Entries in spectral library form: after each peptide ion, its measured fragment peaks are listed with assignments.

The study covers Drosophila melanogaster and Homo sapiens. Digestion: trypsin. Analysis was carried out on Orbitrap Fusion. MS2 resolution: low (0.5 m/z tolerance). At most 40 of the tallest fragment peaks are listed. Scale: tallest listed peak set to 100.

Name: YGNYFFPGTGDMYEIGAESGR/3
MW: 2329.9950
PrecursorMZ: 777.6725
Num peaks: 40
120.12 9 imm F
136.08 36 imm Y
232.16 6 y(2)
256.07 5
293.11 6
319.16 16 y(3)
335.10 12 b(3)
410.16 7
428.15 20
437.14 9
448.18 13 y(4)
465.12 8
470.13 5 a(4)
519.16 20 y(5)
520.10 7 y(5) M+1
559.17 8 y(6)-NH3
576.17 100 y(6)
577.17 29 y(6) M+1
600.16 12
612.20 6
628.13 6 b(5)-NH3
645.18 6 b(5)
689.25 41 y(7)
690.25 13 y(7) M+1
722.22 5 y(14)++
747.17 9
761.36 8 y(15)-H2O++
770.43 33 y(15)++
771.35 7
775.19 8 b(6)-NH3
792.19 10 b(6)
800.31 6 y(8)-H2O
818.25 26 y(8)
819.21 12 y(8) M+1
843.92 5 y(16)++
851.18 15
852.16 8
981.31 16 y(9)
982.30 9 y(9) M+1
1112.34 7 y(10)
Estimated confidence: firm